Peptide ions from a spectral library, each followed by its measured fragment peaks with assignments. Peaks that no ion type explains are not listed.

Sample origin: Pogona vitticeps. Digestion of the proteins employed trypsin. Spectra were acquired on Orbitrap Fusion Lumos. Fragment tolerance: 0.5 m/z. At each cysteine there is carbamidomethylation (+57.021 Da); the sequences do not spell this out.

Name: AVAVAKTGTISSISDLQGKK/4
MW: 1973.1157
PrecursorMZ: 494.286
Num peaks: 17
171.16 33 b2+
242.22 12 b3+
388.29 14 y7++
531.91 28 y10++
545.47 17 y16+++
573.52 19 y5+
578.45 17 y17+++
602.07 66 y18+++
667.62 12 y13++
688.52 27 y6+
718.05 30 y14++
775.46 100 y7+
781.88 19 y15++
817.70 48 y16++
888.57 24 y8+
975.58 29 y9+
1062.56 39 y10+
ID confidence: 99%

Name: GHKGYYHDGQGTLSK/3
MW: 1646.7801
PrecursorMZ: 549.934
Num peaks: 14
195.28 43 b2+
234.37 15 y2+
422.34 25 b7++
431.45 14 y4-NH3+
471.94 21 y9++
544.07 51 precursor-H2O+++
633.60 19 y6+
651.61 23 b12++
663.59 59 y12++
690.43 70 y7+
727.61 100 y13++
751.61 14 b14++
805.49 57 y8+
942.51 12 y9+
ID confidence: 99%

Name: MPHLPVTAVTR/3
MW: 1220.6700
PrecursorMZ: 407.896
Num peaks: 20
175.20 14 y1+
240.22 9 b4++
259.16 13 y2-NH3+
274.54 10 y5++
276.22 24 y2+
348.21 27 b3-H2O+
366.20 19 b3+
375.30 58 y3+
446.31 74 y4+
451.30 11 a4+
479.27 49 b4+
529.34 9 y5-H2O+
547.34 100 y5+
576.29 21 b5+
628.39 10 y6-H2O+
646.41 10 y6+
675.37 13 b6+
725.43 14 y7-H2O+
743.44 26 y7+
856.54 8 y8+
ID confidence: 99%

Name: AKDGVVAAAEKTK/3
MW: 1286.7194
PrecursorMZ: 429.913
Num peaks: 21
240.24 13 y7+++
248.25 14 y2+
288.83 16 y5++
315.29 15 b3+ or y6-H2O++
324.25 19 y6++
360.03 34 y7++
376.48 36 y3+
409.38 16 y8++
443.33 17 a5+
471.32 59 b5+
487.39 15 y10++ or y4-H2O+
505.39 41 y4+
506.51 18 y4+ isotope
570.39 48 b6+
576.42 87 y5+
629.40 12 y6-H2O+
641.37 33 b7+
647.40 97 y6+
712.40 20 b8+
718.47 100 y7+
817.49 32 y8+
ID confidence: 99%